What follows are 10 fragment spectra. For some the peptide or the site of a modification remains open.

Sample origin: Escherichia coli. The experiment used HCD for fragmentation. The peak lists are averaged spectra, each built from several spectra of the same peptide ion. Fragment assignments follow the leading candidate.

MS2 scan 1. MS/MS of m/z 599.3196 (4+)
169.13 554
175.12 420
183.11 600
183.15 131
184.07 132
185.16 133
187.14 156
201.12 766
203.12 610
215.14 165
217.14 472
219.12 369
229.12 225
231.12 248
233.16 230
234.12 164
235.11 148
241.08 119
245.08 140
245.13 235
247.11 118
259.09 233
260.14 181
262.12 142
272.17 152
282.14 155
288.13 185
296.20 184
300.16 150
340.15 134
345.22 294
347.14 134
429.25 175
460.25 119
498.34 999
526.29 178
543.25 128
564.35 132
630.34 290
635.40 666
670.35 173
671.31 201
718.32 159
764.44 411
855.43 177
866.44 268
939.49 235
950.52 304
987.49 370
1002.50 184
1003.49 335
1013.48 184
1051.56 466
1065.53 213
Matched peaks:
175.12 y1 +R
498.34 y4 +PLI
635.40 y5 +H
764.44 y6 +E
950.52 y7 +W
1051.56 y8 +T
526.29 y8^2+
229.12 b2 +EV
300.16 b3 +A
282.14 b3-H2O
866.44 b8-H2O
1065.53 b10-H2O
201.12 a2
460.25 int(AQFI)
Possible identities:
#1 EVALAREDAQFITWEHPLIR [0.90]
Modifications: none | Protein: RNA polymerase-associated protein RapA (rapA, P60240) | Residues: 766-785

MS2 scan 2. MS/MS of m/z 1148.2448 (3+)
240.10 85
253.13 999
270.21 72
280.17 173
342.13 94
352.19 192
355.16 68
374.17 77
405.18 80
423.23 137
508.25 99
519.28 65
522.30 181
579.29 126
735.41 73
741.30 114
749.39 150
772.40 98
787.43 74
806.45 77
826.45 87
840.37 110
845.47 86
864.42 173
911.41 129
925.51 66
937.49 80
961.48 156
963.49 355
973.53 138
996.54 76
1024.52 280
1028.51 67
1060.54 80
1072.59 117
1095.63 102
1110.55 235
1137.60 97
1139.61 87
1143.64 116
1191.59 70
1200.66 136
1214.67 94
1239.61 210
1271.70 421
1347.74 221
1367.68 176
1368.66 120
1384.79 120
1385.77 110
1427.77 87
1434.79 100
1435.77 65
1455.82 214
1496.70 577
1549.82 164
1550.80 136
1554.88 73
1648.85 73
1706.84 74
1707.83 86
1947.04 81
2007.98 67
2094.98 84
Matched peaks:
253.13 y2 +PH
352.19 y3 +V
423.23 y4 +A
522.30 y5 +V
735.41 y7 +NV
806.45 y8 +A
937.49 y9 +M
1024.52 y10 +S
1137.60 y11 +L
1347.74 y13 +PL
1434.79 y14 +S
1549.82 y15 +D
1648.85 y16 +V
973.53 y19^2+ +PLS
508.25 b5
579.29 b6 +A
749.39 b8 +GL
864.42 b9 +D
963.49 b10 +V
1110.55 b11 +F
1239.61 b12 +E
1368.66 b13 +Q[+0.9840]
1707.83 b16 +EPL
1435.77 y14 isotope
1550.80 y15 isotope
Possible identities:
#1 GEIHAAGLDVFEQ[+0.9840]EPLSVDSPLLSMANVVAVPH [0.99]
Modifications: deamidation on Q13 | Protein: Glyoxylate/hydroxypyruvate reductase B (ghrB, P37666) | Residues: 253-285

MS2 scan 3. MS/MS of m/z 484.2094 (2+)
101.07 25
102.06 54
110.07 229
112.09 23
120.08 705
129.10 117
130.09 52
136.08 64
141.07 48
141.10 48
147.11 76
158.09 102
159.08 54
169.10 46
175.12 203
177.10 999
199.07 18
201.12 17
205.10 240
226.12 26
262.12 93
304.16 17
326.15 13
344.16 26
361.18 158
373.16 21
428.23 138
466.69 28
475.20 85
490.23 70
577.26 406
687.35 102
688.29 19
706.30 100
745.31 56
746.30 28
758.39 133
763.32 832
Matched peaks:
175.12 y1 +R
304.16 y2 +E
361.18 y3 +G
490.23 y4 +E
577.26 y5 +S
706.30 y6 +E
763.32 y7 +G
205.10 b2 +GF
262.12 b3 +G
158.09 y1-NH3
344.16 y3-NH3
688.29 y6-H2O
745.31 y7-H2O
746.30 y7-NH3
177.10 a2
475.20 precursor-H2O^2+
102.06 imm E
112.09 imm R-NH3
120.08 imm F
Possible identities:
#1 GFGESEGER [0.99]
Modifications: none

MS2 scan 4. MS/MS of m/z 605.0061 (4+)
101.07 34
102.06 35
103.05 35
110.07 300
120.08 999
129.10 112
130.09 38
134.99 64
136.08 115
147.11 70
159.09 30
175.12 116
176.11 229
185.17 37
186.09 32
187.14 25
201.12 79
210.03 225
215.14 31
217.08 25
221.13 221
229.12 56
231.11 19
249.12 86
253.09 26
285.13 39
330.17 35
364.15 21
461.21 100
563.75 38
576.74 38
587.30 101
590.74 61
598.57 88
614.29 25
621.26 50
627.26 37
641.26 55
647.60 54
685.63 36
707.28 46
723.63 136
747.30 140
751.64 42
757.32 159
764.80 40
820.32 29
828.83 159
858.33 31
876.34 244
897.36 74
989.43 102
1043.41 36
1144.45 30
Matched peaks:
175.12 y1 +R
461.21 y4 +GND
747.30 y7 +GND
876.34 y8 +E
989.43 y9 +I
563.75 y10^2+ +H
621.26 y11^2+ +D
707.28 y13^2+ +GD
764.80 y14^2+ +D
828.83 y16^2+ +GA
897.36 y17^2+ +H
598.57 y17^3+
647.60 y18^3+ +F
723.63 y20^3+ +DI
757.32 y21^3+ +T
249.12 b2 +FT
364.15 b3 +D
858.33 y8-H2O
820.32 y16-NH3^2+
221.13 a2
201.12 int(DI-CO)
217.08 int(TD)
229.12 int(DI)
253.09 int(DH)
285.13 int(FH)
330.17 int(TDI)
102.06 imm E
110.07 imm H
120.08 imm F
Possible identities:
#1 FTDIFHGADGDDHIEGNDGNDR [0.99]
Modifications: none

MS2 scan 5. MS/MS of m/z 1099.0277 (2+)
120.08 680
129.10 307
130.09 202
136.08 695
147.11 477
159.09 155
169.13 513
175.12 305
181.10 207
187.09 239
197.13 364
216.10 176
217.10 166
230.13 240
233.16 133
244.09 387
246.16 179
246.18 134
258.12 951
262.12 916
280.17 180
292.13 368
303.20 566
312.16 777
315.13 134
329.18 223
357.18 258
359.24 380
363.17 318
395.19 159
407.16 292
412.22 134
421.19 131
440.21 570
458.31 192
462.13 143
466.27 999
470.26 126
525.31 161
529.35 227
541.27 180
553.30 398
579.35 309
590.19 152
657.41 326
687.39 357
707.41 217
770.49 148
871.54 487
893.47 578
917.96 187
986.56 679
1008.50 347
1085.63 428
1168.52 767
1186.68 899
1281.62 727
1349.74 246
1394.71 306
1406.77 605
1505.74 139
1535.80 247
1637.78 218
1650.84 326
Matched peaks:
147.11 y1 +K
246.18 y2 +V
303.20 y3 +G
466.27 y4 +Y
579.35 y5 +I
707.41 y6 +Q
893.47 y8 +GE
1008.50 y9 +D
1168.52 y10 +C[+57.0215]
1281.62 y11 +L
1394.71 y12 +L
1637.78 y14 +DQ
129.10 y1-H2O
130.09 y1-NH3
1505.74 y13-NH3
312.16 int(PVD)
315.13 int(GEQ)
357.18 int(DQL)
440.21 int(PVDQ)
462.13 int(C[+57.0215]DGE)
470.26 int(DQLL)
553.30 int(PVDQL)
120.08 imm F
136.08 imm Y
Possible identities:
#1 FN[+0.9840]TPVDQLLC[+57.0215]DGEQIYGVK [0.80]
#2 FNTPVDQ[+0.9840]LLC[+57.0215]DGEQIYGVK [0.20]
Protein: D-amino acid dehydrogenase (dadA, P0A6J5) | Residues: 220-238

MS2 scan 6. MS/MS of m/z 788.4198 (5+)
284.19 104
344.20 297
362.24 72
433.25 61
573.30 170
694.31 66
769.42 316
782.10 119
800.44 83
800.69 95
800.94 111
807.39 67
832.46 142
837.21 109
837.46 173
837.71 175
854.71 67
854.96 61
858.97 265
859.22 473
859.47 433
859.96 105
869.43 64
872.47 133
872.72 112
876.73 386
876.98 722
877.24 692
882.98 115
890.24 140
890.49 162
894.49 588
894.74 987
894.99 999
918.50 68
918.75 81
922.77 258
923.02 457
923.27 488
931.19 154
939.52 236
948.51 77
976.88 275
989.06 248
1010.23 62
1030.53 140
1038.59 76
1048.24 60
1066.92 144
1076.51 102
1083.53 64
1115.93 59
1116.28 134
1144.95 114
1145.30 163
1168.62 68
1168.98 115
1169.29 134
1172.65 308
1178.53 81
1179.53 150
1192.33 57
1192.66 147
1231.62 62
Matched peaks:
362.24 y3 +SKK
1083.53 y9
832.46 y14^2+
882.98 y15^2+ +T
939.52 y16^2+ +L
989.06 y17^2+ +V
1038.59 y18^2+ +V
1010.23 y27^3+
1169.29 y32^3+
433.25 b4
344.20 b3-H2O
573.30 b6-H2O
Possible identities:
#1 FTIAASFGN[+0.9840]VHGVYKPGN[+0.9840]VVLTPTILRDSQEYVSKK [0.90]
Modifications: deamidation on N9 and deamidation on N18 | Protein: Fructose-bisphosphate aldolase class 2 (fbaA, P0AB71) | Residues: 217-252

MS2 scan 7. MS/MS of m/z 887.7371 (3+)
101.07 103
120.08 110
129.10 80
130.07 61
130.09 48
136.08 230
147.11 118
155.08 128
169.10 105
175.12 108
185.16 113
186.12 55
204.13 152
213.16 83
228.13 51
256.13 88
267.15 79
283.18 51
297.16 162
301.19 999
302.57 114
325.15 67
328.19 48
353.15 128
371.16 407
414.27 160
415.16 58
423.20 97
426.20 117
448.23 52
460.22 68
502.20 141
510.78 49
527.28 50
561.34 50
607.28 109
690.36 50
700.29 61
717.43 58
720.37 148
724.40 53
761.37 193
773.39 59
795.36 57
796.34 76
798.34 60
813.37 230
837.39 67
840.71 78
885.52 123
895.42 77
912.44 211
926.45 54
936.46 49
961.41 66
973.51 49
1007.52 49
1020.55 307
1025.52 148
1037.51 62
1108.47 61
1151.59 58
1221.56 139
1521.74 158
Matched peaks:
175.12 y1 +R
448.23 y3 +SW
690.36 y5 +LE
837.39 y6 +M[+15.9949]
936.46 y7 +V
1037.51 y8 +T
423.20 b3 +FFQ
773.39 y6-CH4SO
460.22 y7-NH3^2+
973.51 y8-CH4SO
267.15 a2
101.07 imm Q
120.08 imm F
136.08 imm Y
Possible identities:
#1 FFQVYDPAYYDSQTVM[+15.9949]LESWR [0.90]
Modifications: oxidation on M16

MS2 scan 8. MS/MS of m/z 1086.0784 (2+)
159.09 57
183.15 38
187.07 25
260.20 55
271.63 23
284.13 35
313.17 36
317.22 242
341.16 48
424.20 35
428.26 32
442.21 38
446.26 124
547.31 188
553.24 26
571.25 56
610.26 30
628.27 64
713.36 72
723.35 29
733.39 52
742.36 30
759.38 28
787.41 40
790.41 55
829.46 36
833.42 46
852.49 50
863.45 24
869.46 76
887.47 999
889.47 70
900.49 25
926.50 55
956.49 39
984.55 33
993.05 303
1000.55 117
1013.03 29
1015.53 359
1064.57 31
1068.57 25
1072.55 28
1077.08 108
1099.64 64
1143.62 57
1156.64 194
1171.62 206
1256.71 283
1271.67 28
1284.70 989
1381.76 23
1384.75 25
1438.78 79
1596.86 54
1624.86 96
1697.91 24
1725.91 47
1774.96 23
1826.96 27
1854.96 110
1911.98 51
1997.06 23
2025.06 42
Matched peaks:
260.20 y2 +LK
317.22 y3 +G
446.26 y4 +E
547.31 y5 +T
733.39 y6 +W
790.41 y7 +G
887.47 y8 +P
1000.55 y9 +I
1156.64 y11 +GV
1271.67 y12 +D
1384.75 y13 +L
1774.96 y16 +SFR
993.05 y18^2+ +PL
187.07 b2 +GE
284.13 b3 +P
787.41 b7
1015.53 b9 +LD
1072.55 b10 +G
1171.62 b11 +V
1284.70 b12 +I
1381.76 b13 +P
1438.78 b14 +G
1624.86 b15 +W
1725.91 b16 +T
863.45 b16^2+
1854.96 b17 +E
1911.98 b18 +G
956.49 b18^2+
2025.06 b19 +L
1013.03 b19^2+
428.26 y4-H2O
869.46 y8-H2O
984.55 y18-NH3^2+
1143.62 a11
1256.71 a12
1596.86 a15
1697.91 a16
1826.96 a17
1997.06 a19
1077.08 precursor-H2O^2+
341.16 int(PGW)
442.21 int(PGWT)
571.25 int(PGWTE)
628.27 int(PGWTEG)
159.09 imm W
Possible identities:
#1 GEPLSFRLDGVIPGWTEGLK [0.99]
Modifications: none | Protein: FKBP-type peptidyl-prolyl cis-trans isomerase FkpA (fkpA, P45523) | Residues: 188-207

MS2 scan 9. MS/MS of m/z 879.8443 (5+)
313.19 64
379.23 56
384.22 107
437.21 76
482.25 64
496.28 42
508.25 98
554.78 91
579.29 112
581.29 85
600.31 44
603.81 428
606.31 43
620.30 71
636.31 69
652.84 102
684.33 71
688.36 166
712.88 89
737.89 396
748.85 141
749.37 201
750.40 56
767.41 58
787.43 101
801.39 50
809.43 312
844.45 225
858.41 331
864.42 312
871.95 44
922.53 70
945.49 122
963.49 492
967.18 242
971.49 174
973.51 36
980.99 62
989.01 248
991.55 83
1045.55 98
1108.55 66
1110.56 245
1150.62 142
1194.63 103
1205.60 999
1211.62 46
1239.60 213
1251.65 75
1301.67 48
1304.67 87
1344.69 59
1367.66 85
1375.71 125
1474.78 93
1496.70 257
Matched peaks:
801.39 y7
858.41 y8 +G
971.49 y9 +I
1108.55 y10 +H
554.78 y10^2+
1205.60 y11 +P
1304.67 y12 +V
652.84 y12^2+
1375.71 y13 +A
688.36 y13^2+
1474.78 y14 +V
737.89 y14^2+
787.43 y15^2+ +V
1194.63 y23^2+
1301.67 y25^2+ +VD
967.18 y28^3+ +PLS
437.21 b4
508.25 b5 +A
579.29 b6 +A
636.31 b7 +G
864.42 b9 +LD
963.49 b10 +V
482.25 b10^2+
1110.56 b11 +F
1239.60 b12 +E
620.30 b12^2+
1367.66 b13 +Q
684.33 b13^2+
1496.70 b14 +E
748.85 b14^2+
871.95 y17-NH3^2+
980.99 y19-NH3^2+
945.49 b10-H2O
1211.62 a12
313.19 int(AAGL)
Possible identities:
#1 GEIHAAGLDVFEQEPLSVDSPLLSMAN[+0.9840]VVAVPHIGSATHETR [0.98]
Modifications: deamidation on N27 | Protein: Glyoxylate/hydroxypyruvate reductase B (ghrB, P37666) | Residues: 253-294

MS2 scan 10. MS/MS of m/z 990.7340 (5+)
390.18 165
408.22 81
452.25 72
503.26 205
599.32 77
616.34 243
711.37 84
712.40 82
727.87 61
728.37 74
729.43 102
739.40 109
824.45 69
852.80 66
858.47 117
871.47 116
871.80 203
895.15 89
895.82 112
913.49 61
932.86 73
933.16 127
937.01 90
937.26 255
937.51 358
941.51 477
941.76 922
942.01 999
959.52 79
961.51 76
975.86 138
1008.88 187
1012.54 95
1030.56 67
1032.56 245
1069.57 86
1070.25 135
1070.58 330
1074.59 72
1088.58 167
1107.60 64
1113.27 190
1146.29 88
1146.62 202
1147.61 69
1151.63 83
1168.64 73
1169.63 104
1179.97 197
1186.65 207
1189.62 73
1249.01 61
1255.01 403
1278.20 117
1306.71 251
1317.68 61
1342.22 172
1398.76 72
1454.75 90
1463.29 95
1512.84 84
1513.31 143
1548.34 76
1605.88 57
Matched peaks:
452.25 y4
711.37 y7 +TSA
824.45 y8 +L
961.51 y9 +H
1074.59 y10 +L
1189.62 y11 +D
1317.68 y12 +Q
1454.75 y13 +H
727.87 y13^2+
1278.20 y24^2+
1306.71 y25^2+ +G
871.47 y25^3+
1342.22 y26^2+ +A
895.15 y26^3+
1398.76 y27^2+ +I
932.86 y27^3+
1463.29 y28^2+ +E
975.86 y28^3+
1512.84 y29^2+ +V
1008.88 y29^3+
1548.34 y30^2+ +A
1032.56 y30^3+
1070.25 y31^3+ +L
1113.27 y32^3+ +E
1146.29 y33^3+ +V
1179.97 y34^3+ +T
390.18 b3 +FNQ
503.26 b4 +L
616.34 b5 +I
729.43 b6 +L
858.47 b7 +E
959.52 b8 +T
1030.56 b9 +A
1186.65 b11 +GV
599.32 b5-NH3
712.40 b6-NH3
941.51 b8-H2O
1012.54 b9-H2O
1069.57 b10-H2O
1168.64 b11-H2O
1169.63 b11-NH3
728.37 y13^2+ isotope
871.80 y25^3+ isotope
1070.58 y31^3+ isotope
1146.62 y33^3+ isotope
Possible identities:
#1 FNQLILETAGVPQ[+0.9840]TVELAVEIAGPHAQLALVGTLHQDLHLTSATFGK [0.99]
Modifications: deamidation on Q13 | Protein: Galactitol 1-phosphate 5-dehydrogenase (gatD, P0A9S3) | Residues: 229-275